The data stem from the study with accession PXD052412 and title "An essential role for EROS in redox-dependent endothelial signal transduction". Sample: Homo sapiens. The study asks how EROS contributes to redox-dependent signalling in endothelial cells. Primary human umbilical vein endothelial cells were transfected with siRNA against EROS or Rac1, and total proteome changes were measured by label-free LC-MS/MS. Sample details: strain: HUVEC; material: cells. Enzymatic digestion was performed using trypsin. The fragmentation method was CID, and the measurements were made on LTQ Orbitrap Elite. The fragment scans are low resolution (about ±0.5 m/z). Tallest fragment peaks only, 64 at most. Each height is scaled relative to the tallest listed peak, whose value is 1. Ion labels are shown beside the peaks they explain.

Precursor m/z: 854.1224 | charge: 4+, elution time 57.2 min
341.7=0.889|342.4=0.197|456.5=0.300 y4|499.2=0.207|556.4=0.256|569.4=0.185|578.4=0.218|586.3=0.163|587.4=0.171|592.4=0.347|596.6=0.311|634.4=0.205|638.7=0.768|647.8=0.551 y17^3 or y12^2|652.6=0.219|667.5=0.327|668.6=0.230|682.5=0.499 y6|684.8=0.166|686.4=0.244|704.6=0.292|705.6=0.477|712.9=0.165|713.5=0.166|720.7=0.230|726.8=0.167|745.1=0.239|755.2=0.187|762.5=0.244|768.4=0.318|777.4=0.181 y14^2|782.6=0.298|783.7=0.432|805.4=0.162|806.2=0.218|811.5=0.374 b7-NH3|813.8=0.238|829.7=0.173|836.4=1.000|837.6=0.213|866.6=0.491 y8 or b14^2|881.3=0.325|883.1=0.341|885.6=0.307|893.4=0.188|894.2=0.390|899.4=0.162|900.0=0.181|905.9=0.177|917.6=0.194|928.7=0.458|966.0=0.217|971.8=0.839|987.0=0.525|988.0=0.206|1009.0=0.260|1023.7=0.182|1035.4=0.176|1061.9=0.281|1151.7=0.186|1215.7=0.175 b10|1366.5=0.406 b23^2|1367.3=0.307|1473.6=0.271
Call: ELLQESQEEEEEEEEEMPSKDPSPEPPSR
P(correct): 90%
Calculated mass: 3412.4624 Da; Error: -0.6 ppm; Matched intensity: 15%; Bonds covered: 4 of 28; Taxon: Homo sapiens; Observed mass: 3412.460 Da; Residues whose order the peaks leave open: E1-E10, E16-S23, P24-E25, P26-R29